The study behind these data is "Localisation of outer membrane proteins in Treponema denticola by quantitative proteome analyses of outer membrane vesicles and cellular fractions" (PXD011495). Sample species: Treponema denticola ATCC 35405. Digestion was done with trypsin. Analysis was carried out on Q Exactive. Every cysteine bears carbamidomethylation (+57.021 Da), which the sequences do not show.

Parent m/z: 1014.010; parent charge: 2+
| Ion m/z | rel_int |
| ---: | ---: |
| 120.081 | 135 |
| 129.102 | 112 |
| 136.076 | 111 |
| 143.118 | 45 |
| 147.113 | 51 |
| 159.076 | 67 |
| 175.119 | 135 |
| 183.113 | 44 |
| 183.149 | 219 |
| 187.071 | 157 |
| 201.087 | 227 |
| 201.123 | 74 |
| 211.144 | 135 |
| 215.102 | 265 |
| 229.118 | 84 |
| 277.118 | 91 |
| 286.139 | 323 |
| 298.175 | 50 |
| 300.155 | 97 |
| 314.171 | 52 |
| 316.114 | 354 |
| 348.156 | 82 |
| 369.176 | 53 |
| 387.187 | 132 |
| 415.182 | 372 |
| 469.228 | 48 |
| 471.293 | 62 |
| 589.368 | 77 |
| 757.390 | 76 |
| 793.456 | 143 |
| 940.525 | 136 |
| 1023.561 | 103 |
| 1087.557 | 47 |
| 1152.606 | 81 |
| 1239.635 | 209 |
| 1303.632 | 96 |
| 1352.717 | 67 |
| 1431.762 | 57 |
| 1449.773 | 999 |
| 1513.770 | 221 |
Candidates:
1. VDAEVPLSEM(ox)FGFSTILR (confidence 0.99)
PTMs: oxidation on M10 | Elemental formula: C91H143N21O29S | Calculated monoisotopic mass: 2026.0081 Da | Explained intensity: 70% | Protein's organism: Treponema denticola | Measured neutral mass: 2026.005 Da | Order not fixed by the main ion series: V1-D2, P6-L7, S8-E9, G12-F13, S14-L17
Explained peaks:
120.081: immonium F
175.119: y1
215.102: b2
286.139: b3
298.175: int. PLS
300.155: int. AEV
316.114: int. DAE
387.187: a4
415.182: b4
589.368: y5
757.390: y13^2
793.456: y7
940.525: y8
1023.561: y9-CH4SO
1087.557: y9
1152.606: y10-CH4SO
1239.635: y11-CH4SO
1303.632: y11
1352.717: y12-CH4SO
1449.773: y13-CH4SO
1513.770: y13